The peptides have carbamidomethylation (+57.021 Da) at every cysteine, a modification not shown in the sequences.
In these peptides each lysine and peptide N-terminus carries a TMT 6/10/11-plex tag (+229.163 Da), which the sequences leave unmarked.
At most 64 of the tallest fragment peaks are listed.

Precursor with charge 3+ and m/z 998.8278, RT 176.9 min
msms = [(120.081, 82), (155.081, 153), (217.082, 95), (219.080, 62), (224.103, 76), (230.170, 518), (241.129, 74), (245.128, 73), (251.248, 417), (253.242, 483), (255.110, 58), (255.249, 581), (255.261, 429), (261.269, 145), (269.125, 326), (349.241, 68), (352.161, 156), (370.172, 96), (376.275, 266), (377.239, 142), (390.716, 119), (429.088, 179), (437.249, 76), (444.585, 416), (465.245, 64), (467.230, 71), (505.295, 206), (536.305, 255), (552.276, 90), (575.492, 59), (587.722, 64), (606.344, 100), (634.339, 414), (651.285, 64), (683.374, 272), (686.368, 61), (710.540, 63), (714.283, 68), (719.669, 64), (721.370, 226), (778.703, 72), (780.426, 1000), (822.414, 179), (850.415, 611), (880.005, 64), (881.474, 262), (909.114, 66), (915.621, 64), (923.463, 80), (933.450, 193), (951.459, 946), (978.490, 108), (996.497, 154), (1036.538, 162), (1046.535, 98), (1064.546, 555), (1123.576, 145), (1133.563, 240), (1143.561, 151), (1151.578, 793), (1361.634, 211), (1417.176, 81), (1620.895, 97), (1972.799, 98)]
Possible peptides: {"FQESETLSPGNTLSMFDTPFCK": "high"}
Elemental formula: C127[13C]8H206N28[15N]2O42S2; Precursor error: +2.0 ppm; Matched intensity: 67%; Bond coverage: 16 of 21; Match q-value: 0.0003; Residues whose order the peaks leave open: P9-L13, S14-M15
Fragment assignments: imm. F 120.081, int PG 155.081, int ES 217.082, int SM 219.080, whole tag 230.170, int PF 245.128, int PGN 269.125, a(1) 349.241, int PGNT 370.172, y(1) 376.275, b(1) 377.239, y(4)(2+) 390.716, b(2) 505.295, y(2) 536.305, a(3) 606.344, b(3) 634.339, y(3) 683.374, b(4) 721.370, y(4) 780.426, a(5) 822.414, b(5) 850.415, y(5) 881.474, a(6) 923.463, b(6)-18 933.450, b(6) 951.459, y(6)-18 978.490, y(6) 996.497, b(7)-18 1046.535, b(7) 1064.546, a(8) 1123.576, b(8)-18 1133.563, y(7) 1143.561, b(8) 1151.578, y(9) 1361.634

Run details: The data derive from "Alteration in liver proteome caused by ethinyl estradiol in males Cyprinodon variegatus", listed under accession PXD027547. Species: Cyprinodon variegatus. Recorded for this sample: run type: fraction series; material: liver; sex: male; TMT mix: 5 ethinyl estradiol 100 ng/L pools and 5 solvent control (DMSO) pools; time: 7 days exposure. Protease: trypsin. The data come from LTQ Orbitrap Elite.